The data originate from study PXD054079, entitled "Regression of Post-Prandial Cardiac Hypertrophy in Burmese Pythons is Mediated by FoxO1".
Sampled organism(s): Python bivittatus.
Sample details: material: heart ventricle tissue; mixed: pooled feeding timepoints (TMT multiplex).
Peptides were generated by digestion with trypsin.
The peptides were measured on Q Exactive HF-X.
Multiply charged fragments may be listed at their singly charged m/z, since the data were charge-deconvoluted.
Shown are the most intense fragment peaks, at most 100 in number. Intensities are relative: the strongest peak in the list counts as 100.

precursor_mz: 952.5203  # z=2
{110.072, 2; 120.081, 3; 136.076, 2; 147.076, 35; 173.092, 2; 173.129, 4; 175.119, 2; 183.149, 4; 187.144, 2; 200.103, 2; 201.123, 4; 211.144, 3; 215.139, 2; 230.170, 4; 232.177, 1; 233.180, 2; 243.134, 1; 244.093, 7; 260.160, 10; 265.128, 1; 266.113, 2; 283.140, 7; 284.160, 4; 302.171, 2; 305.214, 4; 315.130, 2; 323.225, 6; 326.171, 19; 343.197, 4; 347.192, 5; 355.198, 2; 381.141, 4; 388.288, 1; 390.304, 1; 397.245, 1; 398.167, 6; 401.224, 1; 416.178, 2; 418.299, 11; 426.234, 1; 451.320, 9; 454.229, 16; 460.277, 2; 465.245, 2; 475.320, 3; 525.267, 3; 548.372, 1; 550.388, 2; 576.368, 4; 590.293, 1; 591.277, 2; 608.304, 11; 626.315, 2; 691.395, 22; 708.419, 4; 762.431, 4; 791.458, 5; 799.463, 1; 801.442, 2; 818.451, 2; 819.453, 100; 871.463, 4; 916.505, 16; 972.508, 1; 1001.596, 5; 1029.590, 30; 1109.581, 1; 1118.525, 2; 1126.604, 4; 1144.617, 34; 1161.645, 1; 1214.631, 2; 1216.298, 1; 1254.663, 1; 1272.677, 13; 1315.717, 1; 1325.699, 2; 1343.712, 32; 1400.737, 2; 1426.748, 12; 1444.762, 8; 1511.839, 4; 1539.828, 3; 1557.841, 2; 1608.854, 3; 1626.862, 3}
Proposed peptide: (+304.21)-LGTDQPLDQATISLQ (0.99)
Theoretical neutral mass: 1903.0223 Da
Error: +2.0 ppm
Cleavages seen: 14 of 14
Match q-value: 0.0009
Taxon: Python bivittatus
Precursor neutral mass: 1903.026 Da
Stretches of unproven order: none
Peak annotations:
y1	147.08
y2	260.16
y3	347.19
y4	460.28
b1	418.30
b2	475.32
b3	576.37
b4	691.40
b5	819.45
b6	916.51
b7	1029.59
b8	1144.62
b9	1272.68
b10	1343.71
b11	1444.76
b12	1557.84
y2-NH3	243.13
b5-H2O	801.44
b8-H2O	1126.60
b9-H2O	1254.66
b10-H2O	1325.70
b11-H2O	1426.75
b12-H2O	1539.83
b13-H2O	1626.86
a1	390.30
a3	548.37
a5	791.46
a7	1001.60
a10	1315.72
internal AT	173.09
internal IS-CO	173.13
internal PL-CO	183.15
internal TI-CO	187.14
internal QA	200.10
internal IS	201.12
internal PL	211.14
internal TI	215.14
internal DQ	244.09
internal TIS-H2O	284.16
internal TIS	302.17
internal DQA	315.13
internal PLD	326.17
internal DQAT	416.18
internal DQPL	454.23
internal PLDQA	525.27
internal PLDQAT	626.32
intact tag	305.21